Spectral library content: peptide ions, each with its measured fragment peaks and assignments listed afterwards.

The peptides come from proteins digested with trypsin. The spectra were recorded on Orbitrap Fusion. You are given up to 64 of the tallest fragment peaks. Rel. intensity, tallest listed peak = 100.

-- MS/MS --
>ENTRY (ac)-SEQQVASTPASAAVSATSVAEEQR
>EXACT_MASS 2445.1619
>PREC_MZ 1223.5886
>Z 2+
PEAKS
	130.05 8.5 "b1"
	148.08 4.8
	148.09 4.9
	148.10 6.6
	148.10 6.0
	148.13 8.2
	148.13 9.5
	148.14 17.2
	148.15 23.4
	148.16 38.5
	148.16 46.8
	148.18 56.9
	148.19 45.9
	148.20 29.0
	148.20 17.5
	148.21 8.7
	148.22 8.2
	148.23 8.6
	148.23 5.8
	148.24 6.2
	148.25 5.1
	148.28 5.8
	173.55 23.1
	175.12 8.2 "y1"
	240.10 24.5 "int. EQ-H2O"
	241.08 32.7 "b2-H2O"
	257.12 29.6 "int. QQ"
	258.11 22.4 "int. EQ"
	276.12 7.5
	299.17 4.9 "int. QVA"
	303.18 16.7 "y2"
	351.13 17.7
	368.16 16.0 "int. EQQ-H2O"
	369.14 19.2 "b3-H2O"
	386.17 7.2 "int. EQQ"
	387.15 37.0 "b3"
	389.48 5.2
	404.18 11.6
	410.20 5.8
	432.22 7.7 "y3"
	497.20 17.1 "b4-H2O"
	497.27 6.2 "int. PASAAV"
	515.21 100.0 "b4"
	561.26 8.2 "y4"
	586.28 4.8 "a5"
	596.27 5.8 "b5-H2O"
	597.26 6.5
	614.28 93.0 "b5"
	632.30 36.5 "y5"
	685.31 39.5 "b6"
	731.37 14.7 "y6"
	818.40 25.6 "y7"
	855.38 5.4 "b8-H2O"
	905.87 4.7
	919.45 18.6 "y8"
	954.64 5.8
	990.48 7.4 "y9"
	1077.51 56.8 "y10"
	1176.58 8.5 "y11"
	1248.62 7.0
	1405.69 7.1 "y14"
	1573.78 47.1 "y16"
	1761.86 5.2 "y18"
	1968.05 4.9
Estimated confidence: 95%